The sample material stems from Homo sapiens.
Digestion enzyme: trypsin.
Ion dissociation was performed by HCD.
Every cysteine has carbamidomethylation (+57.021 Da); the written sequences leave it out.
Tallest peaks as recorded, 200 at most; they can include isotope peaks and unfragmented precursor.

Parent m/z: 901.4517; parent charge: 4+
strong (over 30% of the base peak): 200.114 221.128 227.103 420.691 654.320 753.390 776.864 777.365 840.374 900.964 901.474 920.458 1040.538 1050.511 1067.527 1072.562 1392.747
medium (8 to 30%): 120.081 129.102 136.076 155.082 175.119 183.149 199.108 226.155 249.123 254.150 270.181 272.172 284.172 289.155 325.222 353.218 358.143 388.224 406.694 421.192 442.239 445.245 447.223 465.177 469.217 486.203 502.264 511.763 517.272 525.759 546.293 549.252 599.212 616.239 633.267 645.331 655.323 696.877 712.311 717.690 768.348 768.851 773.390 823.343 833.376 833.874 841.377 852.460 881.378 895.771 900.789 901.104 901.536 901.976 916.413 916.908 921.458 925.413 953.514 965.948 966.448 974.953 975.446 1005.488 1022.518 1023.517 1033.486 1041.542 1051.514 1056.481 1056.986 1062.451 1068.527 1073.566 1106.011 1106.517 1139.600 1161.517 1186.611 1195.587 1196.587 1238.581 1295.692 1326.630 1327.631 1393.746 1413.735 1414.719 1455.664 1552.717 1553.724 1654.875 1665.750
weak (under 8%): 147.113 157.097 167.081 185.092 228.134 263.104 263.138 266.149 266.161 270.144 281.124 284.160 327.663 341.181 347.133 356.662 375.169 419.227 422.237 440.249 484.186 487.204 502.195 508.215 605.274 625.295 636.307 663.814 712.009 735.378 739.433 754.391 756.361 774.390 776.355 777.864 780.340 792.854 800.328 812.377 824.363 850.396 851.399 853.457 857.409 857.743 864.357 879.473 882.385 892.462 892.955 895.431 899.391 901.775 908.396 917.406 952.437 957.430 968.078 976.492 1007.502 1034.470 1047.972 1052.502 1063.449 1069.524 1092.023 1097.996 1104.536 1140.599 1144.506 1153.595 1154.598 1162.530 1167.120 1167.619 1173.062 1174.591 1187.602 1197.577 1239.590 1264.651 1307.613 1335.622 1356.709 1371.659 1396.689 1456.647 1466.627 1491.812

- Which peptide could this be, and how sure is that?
  (carb)-RPHDYQPLPGMSENPSVYVPGVVSTVVPDSAHK
Estimated confidence: very strong

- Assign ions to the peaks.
  654.320 y6+ | 1392.747 y14+ | 420.691 b6++ | 1050.511 b8+ | 840.374 b6+ | 1040.538 y10+ | 753.390 y7+ | 200.114 b1+ | 254.150 int(VPG) | 1393.746 y14+ 13C | 136.076 imm. Y | 469.217 b7++ | 155.082 int(PG) | 965.948 b17-H2O++ | 852.460 y8+ | 916.413 b16-H2O++ | 1139.600 y11+ | 502.264 int(YQPL) | 1051.514 b8+ 13C | 616.239 int(PGMSEN) | 1022.518 y10-H2O+ | 833.376 b14++ | 353.218 int(VPGV) | 841.377 b6+ 13C | 442.239 y4+ | 655.323 y6+ 13C | 421.192 b6++ 13C | 916.908 b16-H2O++ 13C | 1033.486 b8-NH3+ | 712.311 b5+ | 1665.750 b14+ | 284.172 y2+ | 966.448 b17-H2O++ 13C | 953.514 y9+ | 549.252 b4+ | 525.759 b8++ | 833.874 b14++ 13C | 129.102 y1-H2O+ | 1106.011 b19++ | 696.877 y14++ | 975.446 b17++ 13C | 974.953 b17++ | 447.223 int(PSVY) | 511.763 y10-H2O++ | 1041.542 y10+ 13C | 1056.986 b18++ 13C | 546.293 int(PSVYV) | 1106.517 b19++ 13C | 1023.517 y10-H2O+ 13C | 1295.692 y13+ | 925.413 b16++ | 1654.875 y16+ | 1056.481 b18++ | 823.343 b6-NH3+ | 147.113 y1+ | 284.160 int(PSV) | 263.138 int(VY) | 167.081 int(PS-H2O) | 812.377 a6+ | 356.662 b5++ | 754.391 y7+ 13C | 185.092 int(PS) | 502.195 int(PGMSE) | 853.457 y8+ 13C | 508.215 int(PDSAH) | 735.378 y7-H2O+ | 266.149 int(PSV-H2O) | 1047.972 b18-NH3++ | 824.363 b14-H2O++ | 157.097 int(GV) | 1335.622 b11+ | 636.307 y6-H2O+ | 917.406 b16-H2O++ 13C2 | 266.161 y2-H2O+ | 440.249 int(PGVVS) | 1140.599 y11+ 13C | 1491.812 y15+ | 327.663 y6++ | 776.355 b13++

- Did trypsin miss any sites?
  No.